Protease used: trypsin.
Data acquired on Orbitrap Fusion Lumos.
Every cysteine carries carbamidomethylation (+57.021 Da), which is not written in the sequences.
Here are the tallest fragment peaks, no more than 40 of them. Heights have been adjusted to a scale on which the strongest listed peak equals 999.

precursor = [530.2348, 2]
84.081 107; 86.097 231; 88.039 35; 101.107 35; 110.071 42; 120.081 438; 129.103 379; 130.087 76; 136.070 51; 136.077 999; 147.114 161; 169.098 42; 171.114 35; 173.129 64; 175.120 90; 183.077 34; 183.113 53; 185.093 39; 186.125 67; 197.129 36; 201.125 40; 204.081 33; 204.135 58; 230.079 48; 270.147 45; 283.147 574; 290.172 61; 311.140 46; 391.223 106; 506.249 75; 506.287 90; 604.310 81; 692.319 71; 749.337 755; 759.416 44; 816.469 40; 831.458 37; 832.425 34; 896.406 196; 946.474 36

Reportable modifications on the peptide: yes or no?
Reportable modification: yes; methylation on E8.

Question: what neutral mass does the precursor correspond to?
From (m/z − 1.00728) × 2 we get 1058.455 Da.

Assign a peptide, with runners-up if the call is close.
* YFGGEDTE[Methyl]K - 90%

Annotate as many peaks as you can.
84.081 → imm. K-NH3
88.039 → imm. D
101.107 → imm. K
120.081 → imm. F
129.103 → y1-H2O
130.087 → y1-NH3
136.077 → imm. Y
147.114 → y1
283.147 → a2
290.172 → y2
311.140 → b2
391.223 → y3
506.249 → y4
692.319 → y6
749.337 → y7
896.406 → y8

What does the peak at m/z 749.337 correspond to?
The signal at m/z 749.337 is annotated y7: the last 7 residues (GGEDTEK), charge 1+.

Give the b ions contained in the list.
b2.

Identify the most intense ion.
m/z 136.077: imm. Y, the immonium ion of tyrosine.

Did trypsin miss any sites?
It has none.